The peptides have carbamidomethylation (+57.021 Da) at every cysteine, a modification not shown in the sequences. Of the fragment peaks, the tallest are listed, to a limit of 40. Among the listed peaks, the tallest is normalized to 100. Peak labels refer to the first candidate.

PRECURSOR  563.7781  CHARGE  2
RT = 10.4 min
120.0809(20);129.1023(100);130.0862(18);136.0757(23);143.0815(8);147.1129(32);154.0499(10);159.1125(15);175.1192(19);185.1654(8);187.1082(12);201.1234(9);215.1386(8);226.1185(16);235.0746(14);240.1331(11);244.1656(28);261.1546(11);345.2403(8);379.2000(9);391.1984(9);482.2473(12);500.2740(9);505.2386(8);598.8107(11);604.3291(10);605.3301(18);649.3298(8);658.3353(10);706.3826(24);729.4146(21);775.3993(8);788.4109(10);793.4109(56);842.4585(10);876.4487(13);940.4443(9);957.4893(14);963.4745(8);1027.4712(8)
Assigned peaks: y1-H2O+ 129.1023 | y1-NH3+ 130.0862 | y1+ 147.1129 | a2+ 159.1125 | b2+ 187.1082 | y2+ 244.1656 | y3+ 391.1984 | y9-H2O++ 505.2386 | y5+ 605.3301 | y6+ 706.3826 | y7-CH4SO+ 729.4146 | y7-H2O+ 775.3993 | y7+ 793.4109 | y8-CH4SO+ 876.4487 | y8+ 940.4443 | y9-CH4SO+ 963.4745 | y9+ 1027.4712
Interpretation: VSM(ox)STTLM(ox)PK
Confidence in the match: confident
Other candidates: none
Modified residues: oxidation on M3 and oxidation on M8
Mass error: +0.6 ppm
Explained intensity: 59%
Bond coverage: 8 of 9
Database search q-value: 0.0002
Observed mass: 1125.542 Da

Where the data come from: Protein cleavage by trypsin. Spectra were acquired by HCD fragmentation.